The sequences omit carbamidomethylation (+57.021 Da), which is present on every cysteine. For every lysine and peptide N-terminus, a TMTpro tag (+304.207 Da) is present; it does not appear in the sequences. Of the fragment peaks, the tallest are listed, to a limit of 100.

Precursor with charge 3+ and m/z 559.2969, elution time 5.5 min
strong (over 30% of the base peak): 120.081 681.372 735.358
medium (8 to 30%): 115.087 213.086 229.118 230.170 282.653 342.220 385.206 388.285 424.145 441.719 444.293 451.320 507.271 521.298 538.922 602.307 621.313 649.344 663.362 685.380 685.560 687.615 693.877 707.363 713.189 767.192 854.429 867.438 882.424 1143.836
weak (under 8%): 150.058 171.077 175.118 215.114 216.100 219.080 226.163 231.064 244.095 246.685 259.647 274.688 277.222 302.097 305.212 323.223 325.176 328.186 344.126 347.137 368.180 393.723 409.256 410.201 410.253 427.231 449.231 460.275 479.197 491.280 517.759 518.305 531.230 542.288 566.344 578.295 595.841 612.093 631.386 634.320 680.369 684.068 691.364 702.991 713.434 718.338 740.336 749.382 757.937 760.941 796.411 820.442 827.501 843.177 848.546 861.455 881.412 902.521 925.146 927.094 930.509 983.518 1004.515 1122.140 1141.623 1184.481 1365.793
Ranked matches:
  SDGGNFLDDK (99%)
Molecular formula: C60[13C]14H116N14[15N]4O25 | Calculated monoisotopic mass: 1674.8710 Da | Precursor error: -1.3 ppm | Share of listed intensity explained: 36% | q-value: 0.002 | Protein: Testican-3 (SPOCK3, Q9BQ16) | Protein positions: 33-42
Identified fragments:
- 120.081: immonium F
- 226.163: y1++
- 305.212: intact tag
- 451.320: y1
- 507.271: b2
- 566.344: y2
- 621.313: b4
- 663.362: y3-H2O
- 681.372: y3
- 707.363: a5
- 735.358: b5
- 854.429: a6
- 882.424: b6

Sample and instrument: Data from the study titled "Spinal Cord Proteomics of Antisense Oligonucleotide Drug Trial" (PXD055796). The origin of the sample is Homo sapiens. Sample conditions: run type: fraction series; material: spinal cord tissue; extract: high-pH reversed-phase peptide fraction; fraction: 60. Digestion enzyme: trypsin. The measurements used Orbitrap Astral as the mass spectrometer and HCD for fragmentation.